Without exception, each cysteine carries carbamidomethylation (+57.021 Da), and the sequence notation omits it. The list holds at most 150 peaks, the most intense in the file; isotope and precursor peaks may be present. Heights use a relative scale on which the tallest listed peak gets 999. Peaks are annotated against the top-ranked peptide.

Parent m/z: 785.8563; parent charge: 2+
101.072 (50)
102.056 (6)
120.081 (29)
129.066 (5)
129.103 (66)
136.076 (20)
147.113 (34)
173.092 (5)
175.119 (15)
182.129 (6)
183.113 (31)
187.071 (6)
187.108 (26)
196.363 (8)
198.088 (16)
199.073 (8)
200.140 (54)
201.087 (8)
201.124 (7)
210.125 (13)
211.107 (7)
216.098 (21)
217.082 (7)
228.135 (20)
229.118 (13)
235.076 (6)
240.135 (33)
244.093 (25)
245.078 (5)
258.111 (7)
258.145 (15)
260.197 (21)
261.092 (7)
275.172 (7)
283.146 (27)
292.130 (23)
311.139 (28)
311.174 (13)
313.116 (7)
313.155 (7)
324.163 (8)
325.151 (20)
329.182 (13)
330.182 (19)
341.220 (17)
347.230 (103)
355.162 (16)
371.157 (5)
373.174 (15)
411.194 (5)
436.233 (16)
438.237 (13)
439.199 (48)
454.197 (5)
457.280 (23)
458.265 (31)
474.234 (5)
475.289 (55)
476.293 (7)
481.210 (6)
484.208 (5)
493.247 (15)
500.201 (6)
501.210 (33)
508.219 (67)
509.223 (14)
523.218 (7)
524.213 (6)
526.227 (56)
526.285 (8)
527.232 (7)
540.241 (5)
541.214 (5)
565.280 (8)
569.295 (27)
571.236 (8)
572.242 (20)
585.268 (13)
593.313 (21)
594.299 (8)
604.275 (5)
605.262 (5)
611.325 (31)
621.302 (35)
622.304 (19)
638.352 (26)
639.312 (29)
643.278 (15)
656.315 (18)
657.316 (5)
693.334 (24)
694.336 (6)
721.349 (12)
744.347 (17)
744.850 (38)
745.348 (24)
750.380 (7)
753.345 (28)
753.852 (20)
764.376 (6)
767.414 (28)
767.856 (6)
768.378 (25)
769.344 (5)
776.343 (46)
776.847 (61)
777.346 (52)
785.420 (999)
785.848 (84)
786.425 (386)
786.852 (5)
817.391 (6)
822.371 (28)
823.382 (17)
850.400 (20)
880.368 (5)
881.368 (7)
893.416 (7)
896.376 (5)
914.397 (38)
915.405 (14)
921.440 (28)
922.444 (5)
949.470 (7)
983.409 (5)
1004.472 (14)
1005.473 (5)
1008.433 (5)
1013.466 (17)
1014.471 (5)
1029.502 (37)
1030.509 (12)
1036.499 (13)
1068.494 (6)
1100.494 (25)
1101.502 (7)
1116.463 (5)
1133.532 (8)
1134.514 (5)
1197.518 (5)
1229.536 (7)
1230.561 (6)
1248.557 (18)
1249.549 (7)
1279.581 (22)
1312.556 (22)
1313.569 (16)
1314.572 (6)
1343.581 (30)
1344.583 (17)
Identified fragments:
- 101.072: a1
- 102.056: E immonium
- 129.103: y1-H2O
- 136.076: Y immonium
- 147.113: y1
- 200.140: a2
- 210.125: b2-H2O
- 211.107: b2-NH3
- 228.135: b2
- 258.145: y2-NH3
- 275.172: y2
- 324.163: b3-H2O
- 325.151: b3-NH3
- 438.237: y3
- 454.197: b4-NH3
- 540.241: b5-H2O
- 585.268: y4
- 639.312: b6-H2O
- 656.315: y5
- 657.316: y5 M+1
- 721.349: y6-CH4SO
- 769.344: b7-NH3
- 776.847: precursor-H2O++
- 777.346: precursor-H2O++ M+1
- 850.400: y7-CH4SO
- 896.376: y7-H2O
- 914.397: y7
- 915.405: y7 M+1
- 949.470: y8-CH4SO
- 1013.466: y8
- 1014.471: y8 M+1
- 1036.499: y9-CH4SO
- 1100.494: y9
- 1101.502: y9 M+1
- 1116.463: b10-NH3
- 1229.536: y10
- 1279.581: y11-CH4SO
- 1343.581: y11
- 1344.583: y11 M+1
ID: QVNESVEEAM[Oxidation]YQK [99%]
Modified residues: oxidation on M10; Theoretical neutral mass: 1569.6981 Da; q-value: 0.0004
Another precursor seems to contribute: EKDEM[Oxidation]VEQEFNR/2 at m/z 785.35, with y1 175.119, b3 373.174, y3 436.233, y5 693.334, y6 822.371, y7 921.440, y9 1197.518, y10 1312.556

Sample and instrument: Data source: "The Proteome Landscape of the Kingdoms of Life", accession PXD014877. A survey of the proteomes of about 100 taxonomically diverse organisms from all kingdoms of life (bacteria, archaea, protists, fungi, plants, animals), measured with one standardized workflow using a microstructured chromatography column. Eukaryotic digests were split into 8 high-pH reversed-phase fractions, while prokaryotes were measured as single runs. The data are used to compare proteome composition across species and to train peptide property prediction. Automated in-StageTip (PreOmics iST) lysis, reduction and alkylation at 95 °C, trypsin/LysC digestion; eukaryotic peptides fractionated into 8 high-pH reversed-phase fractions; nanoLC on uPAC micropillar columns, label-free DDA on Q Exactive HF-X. Sample details: organism: Gallus gallus; fraction: high-pH fraction 7. The proteins had been digested by trypsin. How were the ions fragmented? By HCD.